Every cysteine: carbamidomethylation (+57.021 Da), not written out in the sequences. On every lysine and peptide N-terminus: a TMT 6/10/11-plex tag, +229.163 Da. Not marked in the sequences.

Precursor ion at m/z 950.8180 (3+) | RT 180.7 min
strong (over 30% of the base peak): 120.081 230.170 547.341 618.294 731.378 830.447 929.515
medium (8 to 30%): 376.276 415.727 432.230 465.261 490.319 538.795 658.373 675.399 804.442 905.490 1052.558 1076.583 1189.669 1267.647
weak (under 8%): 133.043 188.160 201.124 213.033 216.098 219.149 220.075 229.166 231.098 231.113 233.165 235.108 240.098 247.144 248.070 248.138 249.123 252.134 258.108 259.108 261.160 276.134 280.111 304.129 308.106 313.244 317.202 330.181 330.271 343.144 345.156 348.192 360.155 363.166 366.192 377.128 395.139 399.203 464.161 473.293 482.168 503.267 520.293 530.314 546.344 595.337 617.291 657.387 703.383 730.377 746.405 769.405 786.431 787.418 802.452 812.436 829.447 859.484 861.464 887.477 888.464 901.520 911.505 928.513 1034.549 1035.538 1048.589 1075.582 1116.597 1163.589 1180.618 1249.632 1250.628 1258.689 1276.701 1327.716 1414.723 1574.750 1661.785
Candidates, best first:
1. SDADLVVFLSCFSQFTEQGNK (99%)
Calculated monoisotopic mass: 2849.4311 Da; Cleavages seen: 20 of 20; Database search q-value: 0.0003; Source protein: 2'-5'-oligoadenylate synthase 3 (OAS3, Q9Y6K5); Residues: 815-835; Taxon: Homo sapiens; Observed mass: 2849.432 Da
Identified fragments: 830.447 = b6+, 929.515 = b7+, 731.378 = b5+, 618.294 = b4+, 547.341 = y3+, 120.081 = imm. F, 230.170 = intact tag, 1076.583 = b8+, 905.490 = y6+, 675.399 = y4+, 376.276 = y1+, 1052.558 = y7+, 804.442 = y5+, 490.319 = y2+, 658.373 = y4-NH3+, 1267.647 = y9+, 432.230 = b2+, 1189.669 = b9+, 248.070 = internal SC, 802.452 = a6+, 280.111 = internal CF-CO, 233.165 = internal FL-CO, 395.139 = internal SCF, 216.098 = internal SQ, 786.431 = y5-H2O+, 261.160 = internal FL, 330.181 = internal FLS-H2O, 308.106 = internal CF, 1180.618 = y8+, 888.464 = y6-NH3+, 1163.589 = y8-NH3+, 247.144 = internal VF, 133.043 = imm. C(cam), 1258.689 = b10-H2O+, 363.166 = internal FSQ, 503.267 = b3+, 231.113 = internal FT-H2O, 1048.589 = a8+, 901.520 = a7+, 703.383 = a5+, 377.128 = internal SCF-H2O, 1414.723 = y10+, 657.387 = y4-H2O+, 1250.628 = y9-NH3+, 219.149 = internal VF-CO, 1034.549 = y7-H2O+, 1276.701 = b10+, 1035.538 = y7-NH3+, 473.293 = y2-NH3+, 235.108 = internal FS, 201.124 = internal LS, 348.192 = internal FLS, 787.418 = y5-NH3+, 887.477 = y6-H2O+, 1661.785 = y12+, 530.314 = y3-NH3+, 345.156 = internal FSQ-H2O, 249.123 = internal FT, 258.108 = internal EQ, 1574.750 = y11+, 276.134 = internal QF, 317.202 = b1+, 240.098 = internal EQ-H2O, 1249.632 = y9-H2O+, 482.168 = internal SCFS, 220.075 = internal SC-CO, 911.505 = b7-H2O+, 812.436 = b6-H2O+, 231.098 = internal TE, 248.138 = internal QF-CO

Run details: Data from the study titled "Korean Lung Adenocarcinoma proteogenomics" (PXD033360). Sample species: Homo sapiens. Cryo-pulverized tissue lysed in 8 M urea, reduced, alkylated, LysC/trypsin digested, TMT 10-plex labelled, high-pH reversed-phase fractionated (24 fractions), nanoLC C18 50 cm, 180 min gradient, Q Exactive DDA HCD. Experimental condition: material: lung tissue; clinical group: never-smoker lung adenocarcinoma without EGFR or ALK alteration; extract: tryptic peptides, high-pH reversed-phase fraction, global proteome; fraction: 11. Proteins were cut into peptides with trypsin. Fragment spectra were generated by HCD and measured on Q Exactive.